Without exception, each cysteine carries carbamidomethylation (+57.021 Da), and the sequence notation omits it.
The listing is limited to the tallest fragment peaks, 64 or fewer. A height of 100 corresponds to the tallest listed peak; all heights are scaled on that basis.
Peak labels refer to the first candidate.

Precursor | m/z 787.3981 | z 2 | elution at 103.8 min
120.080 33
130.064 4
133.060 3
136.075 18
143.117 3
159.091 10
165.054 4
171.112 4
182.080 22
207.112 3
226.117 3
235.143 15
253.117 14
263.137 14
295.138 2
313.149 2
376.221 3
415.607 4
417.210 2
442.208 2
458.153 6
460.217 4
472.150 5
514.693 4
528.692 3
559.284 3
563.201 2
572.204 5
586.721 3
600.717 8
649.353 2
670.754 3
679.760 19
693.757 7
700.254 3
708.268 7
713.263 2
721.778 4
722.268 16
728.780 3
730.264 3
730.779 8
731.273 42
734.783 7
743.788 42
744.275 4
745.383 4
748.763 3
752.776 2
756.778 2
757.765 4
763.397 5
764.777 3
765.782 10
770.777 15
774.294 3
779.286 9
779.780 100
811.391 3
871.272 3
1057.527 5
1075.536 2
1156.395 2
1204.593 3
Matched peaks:
F immonium 120.080
Y immonium 136.075
y1 182.080
internal PAG 226.117
a2 235.143
y2 253.117
b2 263.137
internal TNP-H2O 295.138
internal TNP 313.149
b3 376.221
internal PAGSF 460.217
internal PAGSFV 559.284
b6 649.353
b7-H2O 745.383
b7 763.397
y8 811.391
b11-H2O 1057.527
b11 1075.536
b12-H2O 1204.593
Match: YVITATNPAGSFVAY
Probability correct: 99%
Modifications: none
Calculated monoisotopic mass: 1572.7824 Da
Error: -0.5 ppm
Cleavages seen: 7 of 14
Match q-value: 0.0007
Measured neutral mass: 1572.782 Da
Peptide ends: one end was not made by the enzyme
Order taken from the database: Y1-V2, T4-T6, P8-S11, F12-V13

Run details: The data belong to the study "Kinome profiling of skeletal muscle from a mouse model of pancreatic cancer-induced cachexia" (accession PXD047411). In terms of species, the sample is from Mus musculus. Sample conditions: strain: C57BL/6J; material: quadriceps muscle; extract: multiplexed kinase inhibitor bead enrichment. enzyme=trypsin. Acquisition: HCD on Q Exactive HF.